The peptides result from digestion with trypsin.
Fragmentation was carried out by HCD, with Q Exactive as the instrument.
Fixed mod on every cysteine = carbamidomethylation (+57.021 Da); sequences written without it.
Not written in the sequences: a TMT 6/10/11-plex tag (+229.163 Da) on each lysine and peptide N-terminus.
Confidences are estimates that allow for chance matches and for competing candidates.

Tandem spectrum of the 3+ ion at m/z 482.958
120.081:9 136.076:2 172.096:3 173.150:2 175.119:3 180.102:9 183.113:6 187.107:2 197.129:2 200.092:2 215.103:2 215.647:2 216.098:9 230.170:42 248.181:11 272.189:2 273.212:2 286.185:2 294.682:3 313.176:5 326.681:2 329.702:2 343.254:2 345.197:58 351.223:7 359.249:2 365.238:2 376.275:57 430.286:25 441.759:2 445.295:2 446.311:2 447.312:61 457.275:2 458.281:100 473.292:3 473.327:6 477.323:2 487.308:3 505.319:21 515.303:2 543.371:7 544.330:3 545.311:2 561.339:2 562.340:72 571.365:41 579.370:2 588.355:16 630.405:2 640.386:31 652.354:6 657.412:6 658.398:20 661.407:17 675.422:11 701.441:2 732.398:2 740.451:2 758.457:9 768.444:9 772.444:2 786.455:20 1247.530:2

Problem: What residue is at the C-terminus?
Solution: That is lysine (K).

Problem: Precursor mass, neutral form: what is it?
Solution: Subtract 1.00728 from the m/z and multiply the result by 3: 1445.852 Da.

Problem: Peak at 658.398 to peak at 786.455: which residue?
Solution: A gap of 128.057 fits glutamine (Q), residue mass 128.059.

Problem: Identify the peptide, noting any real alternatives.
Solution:
#1 DIISQVDAK: confident

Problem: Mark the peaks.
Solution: [(376.275, "y1"), (447.312, "y2"), (562.340, "y3"), (661.407, "y4"), (345.197, "b1"), (458.281, "b2"), (571.365, "b3"), (658.398, "b4"), (786.455, "b5"), (359.249, "y1-17"), (215.647, "y2-17^2+"), (544.330, "y3-18"), (545.311, "y3-17"), (772.444, "y5-17"), (640.386, "b4-18"), (768.444, "b5-18"), (430.286, "a2"), (543.371, "a3"), (630.405, "a4"), (758.457, "a5"), (187.107, "int(VD-28)"), (215.103, "int(VD)"), (216.098, "int(SQ)"), (230.170, "tag ion")]

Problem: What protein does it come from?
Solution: Rho guanine nucleotide exchange factor 18 (ARHGEF18, Q6ZSZ5), residues 636 to 644.